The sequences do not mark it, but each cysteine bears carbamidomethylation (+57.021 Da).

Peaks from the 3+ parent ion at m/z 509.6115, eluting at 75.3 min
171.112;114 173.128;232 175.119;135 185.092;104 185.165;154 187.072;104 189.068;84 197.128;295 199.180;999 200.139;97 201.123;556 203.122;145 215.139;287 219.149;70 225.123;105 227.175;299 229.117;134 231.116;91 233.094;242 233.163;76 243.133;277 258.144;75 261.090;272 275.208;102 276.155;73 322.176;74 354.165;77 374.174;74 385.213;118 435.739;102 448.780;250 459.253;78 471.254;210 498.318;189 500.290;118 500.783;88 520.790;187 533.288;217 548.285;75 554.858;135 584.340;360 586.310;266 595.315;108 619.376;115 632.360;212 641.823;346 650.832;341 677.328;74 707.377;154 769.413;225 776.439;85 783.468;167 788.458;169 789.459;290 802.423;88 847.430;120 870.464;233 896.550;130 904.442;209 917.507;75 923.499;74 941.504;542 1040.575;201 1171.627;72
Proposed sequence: LLEMVATHVGSLEK
Estimated probability: 0.99
Chemical formula: C67H115N17O21S
Theoretical neutral mass: 1525.8174 Da
Error: -3.1 ppm
Share of listed intensity explained: 62%
Precursor neutral mass: 1525.813 Da
Marked peaks: [(171.112, "int. VA"), (173.128, "int. SL-CO"), (199.180, "a2"), (201.123, "int. SL"), (203.122, "int. MV-CO"), (215.139, "int. LE-CO"), (225.123, "int. LE-H2O"), (227.175, "b2"), (231.116, "int. MV"), (233.094, "int. EM-CO"), (243.133, "int. LE"), (258.144, "y2-H2O"), (261.090, "int. EM"), (276.155, "y2"), (374.174, "int. LEM"), (385.213, "y7^2+"), (435.739, "y8^2+"), (471.254, "y9^2+"), (520.790, "y10^2+"), (533.288, "y5"), (586.310, "y11^2+"), (632.360, "y6"), (641.823, "y12-H2O^2+"), (650.832, "y12^2+"), (707.377, "y13^2+"), (769.413, "y7"), (870.464, "y8"), (923.499, "y9-H2O"), (941.504, "y9"), (1040.575, "y10"), (1171.627, "y11")]

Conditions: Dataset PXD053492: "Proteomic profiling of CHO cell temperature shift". This sample is of Cricetulus griseus origin. Recorded for this sample: strain: CHO-K1 (monoclonal antibody producing); material: cells; medium: SFM-II; treatment: 37 °C (no shift). The protease used was trypsin. How were the spectra acquired? On Orbitrap Eclipse, using HCD.